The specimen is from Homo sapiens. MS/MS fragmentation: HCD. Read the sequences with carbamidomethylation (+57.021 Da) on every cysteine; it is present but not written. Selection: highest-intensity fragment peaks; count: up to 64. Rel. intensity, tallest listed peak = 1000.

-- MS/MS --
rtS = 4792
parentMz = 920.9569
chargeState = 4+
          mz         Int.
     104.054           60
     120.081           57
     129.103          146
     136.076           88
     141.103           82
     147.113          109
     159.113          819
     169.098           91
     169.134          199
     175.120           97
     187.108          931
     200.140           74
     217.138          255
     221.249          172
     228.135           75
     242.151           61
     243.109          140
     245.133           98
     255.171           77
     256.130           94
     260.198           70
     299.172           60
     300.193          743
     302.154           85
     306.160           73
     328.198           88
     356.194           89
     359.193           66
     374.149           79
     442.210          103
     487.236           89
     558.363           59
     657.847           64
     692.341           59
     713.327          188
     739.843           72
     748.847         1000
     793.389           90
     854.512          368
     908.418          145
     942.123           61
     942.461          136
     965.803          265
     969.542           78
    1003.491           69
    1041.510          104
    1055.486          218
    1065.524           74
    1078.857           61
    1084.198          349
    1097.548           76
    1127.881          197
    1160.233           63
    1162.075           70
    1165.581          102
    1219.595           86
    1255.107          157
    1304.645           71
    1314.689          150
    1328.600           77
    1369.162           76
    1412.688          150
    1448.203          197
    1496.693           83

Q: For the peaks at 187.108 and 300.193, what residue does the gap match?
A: The difference is 113.085, which corresponds to leucine or isoleucine (L/I), residue mass 113.084.

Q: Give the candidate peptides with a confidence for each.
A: SVLMGANIASEVADEKFCETTIGCKDPAQGQLLK (prob. 99%)

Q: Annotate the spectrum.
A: 104.05: Imm-M, 120.08: Imm-F, 129.10: y1-18, 147.11: y1, 159.11: a2, 169.10: b2-18, 187.11: b2, 200.14: internal NI-28, 217.14: internal LM-28, 228.14: internal NI, 242.15: internal QL, 243.11: internal GAN, 245.13: internal LM, 260.20: y2, 299.17: internal ANI, 300.19: b3, 302.15: internal LMG, 356.19: internal GANI, 374.15: internal MGAN, 558.36: y5, 657.85: y12(2+), 854.51: y8, 942.12: y25(3+), 942.46: y25(3+) isotope, 965.80: y26(3+), 969.54: y9, 1003.49: y27(3+), 1041.51: y28(3+), 1084.20: y30(3+), 1097.55: y19(2+), 1127.88: y31(3+), 1162.08: y20(2+), 1165.58: y32(3+), 1219.60: y21(2+), 1255.11: y22(2+), 1304.65: y23(2+), 1314.69: y12, 1369.16: y24(2+), 1412.69: y25(2+), 1448.20: y26(2+)